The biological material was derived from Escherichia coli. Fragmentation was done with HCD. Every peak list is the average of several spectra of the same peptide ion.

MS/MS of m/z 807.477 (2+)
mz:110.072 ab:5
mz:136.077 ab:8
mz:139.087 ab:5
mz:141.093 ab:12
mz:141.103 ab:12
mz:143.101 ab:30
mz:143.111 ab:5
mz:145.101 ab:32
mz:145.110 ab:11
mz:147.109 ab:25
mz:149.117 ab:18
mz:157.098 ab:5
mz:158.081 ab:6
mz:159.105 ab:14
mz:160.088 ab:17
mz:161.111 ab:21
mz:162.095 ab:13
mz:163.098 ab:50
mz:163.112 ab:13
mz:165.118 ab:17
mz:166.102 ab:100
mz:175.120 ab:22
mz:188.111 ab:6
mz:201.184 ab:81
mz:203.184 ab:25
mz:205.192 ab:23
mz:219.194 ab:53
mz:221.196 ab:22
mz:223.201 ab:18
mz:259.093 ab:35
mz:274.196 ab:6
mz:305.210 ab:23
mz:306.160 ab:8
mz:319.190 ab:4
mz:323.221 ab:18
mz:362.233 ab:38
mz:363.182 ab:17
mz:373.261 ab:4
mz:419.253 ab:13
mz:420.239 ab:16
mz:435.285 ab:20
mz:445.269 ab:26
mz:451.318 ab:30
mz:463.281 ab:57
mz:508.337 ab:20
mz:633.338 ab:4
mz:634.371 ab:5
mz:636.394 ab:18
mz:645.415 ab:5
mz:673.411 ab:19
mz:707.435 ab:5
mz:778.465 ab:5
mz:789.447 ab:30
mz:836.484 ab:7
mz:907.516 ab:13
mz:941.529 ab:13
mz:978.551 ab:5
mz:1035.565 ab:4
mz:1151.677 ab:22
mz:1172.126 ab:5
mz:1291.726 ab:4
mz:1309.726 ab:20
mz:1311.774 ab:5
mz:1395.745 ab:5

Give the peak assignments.
y1 at 451.32, y2 at 508.34, y4 at 636.39, y5 at 707.44, y6 at 778.47, y7 at 941.53, y9 at 1151.68, b1 at 362.23, b2 at 463.28, b4 at 673.41, b5 at 836.48, b6 at 907.52, b7 at 978.55, b8 at 1035.57, b2-H2O at 445.27, a2 at 435.29, a4 at 645.42, Imm-Y at 136.08, tag ion at 305.21

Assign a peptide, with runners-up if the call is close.
(+304.21)-GTPIYAAGAGK(+304.21) (99%)

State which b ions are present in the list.
b1, b2, b4, b5, b6, b7 and b8.